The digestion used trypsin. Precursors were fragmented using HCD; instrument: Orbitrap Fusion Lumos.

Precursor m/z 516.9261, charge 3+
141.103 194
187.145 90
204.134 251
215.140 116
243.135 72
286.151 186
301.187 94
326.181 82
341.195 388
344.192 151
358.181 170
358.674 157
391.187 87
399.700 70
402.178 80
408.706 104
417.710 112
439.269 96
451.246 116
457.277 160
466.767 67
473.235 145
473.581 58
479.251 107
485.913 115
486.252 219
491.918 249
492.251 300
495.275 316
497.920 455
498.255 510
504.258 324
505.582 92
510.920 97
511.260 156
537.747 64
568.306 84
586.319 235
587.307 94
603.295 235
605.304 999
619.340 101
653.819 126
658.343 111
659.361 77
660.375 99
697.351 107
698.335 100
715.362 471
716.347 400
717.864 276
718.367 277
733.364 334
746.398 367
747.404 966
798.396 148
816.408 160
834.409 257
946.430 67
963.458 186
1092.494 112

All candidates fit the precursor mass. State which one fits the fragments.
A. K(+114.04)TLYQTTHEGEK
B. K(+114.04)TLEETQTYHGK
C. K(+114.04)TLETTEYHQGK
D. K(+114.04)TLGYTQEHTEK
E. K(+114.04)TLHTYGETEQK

B, K(+114.04)TLEETQTYHGK. Matches (b and y ions) = 5 for A, 18 for B, 8 for C, 5 for D and 5 for E.

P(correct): 99%
Fragment assignments: [(204.134, "y2"), (341.195, "y3"), (504.258, "y4"), (605.304, "y5"), (733.364, "y6"), (834.409, "y7"), (417.710, "y7²⁺"), (963.458, "y8"), (1092.494, "y9"), (603.295, "y10²⁺"), (653.819, "y11²⁺"), (344.192, "b2"), (457.277, "b3"), (586.319, "b4"), (715.362, "b5"), (358.181, "b5²⁺"), (816.408, "b6"), (408.706, "b6²⁺"), (716.347, "y6-NH3"), (358.674, "y6-NH3²⁺"), (946.430, "y8-NH3"), (537.747, "y9-H2O²⁺"), (326.181, "b2-H2O"), (439.269, "b3-H2O"), (568.306, "b4-H2O"), (697.351, "b5-H2O"), (698.335, "b5-NH3"), (798.396, "b6-H2O"), (399.700, "b6-H2O²⁺"), (510.920, "precursor-H2O³⁺"), (511.260, "precursor-NH3³⁺"), (187.145, "int TL-CO"), (215.140, "int TL"), (243.135, "int LE"), (402.178, "int TYH")]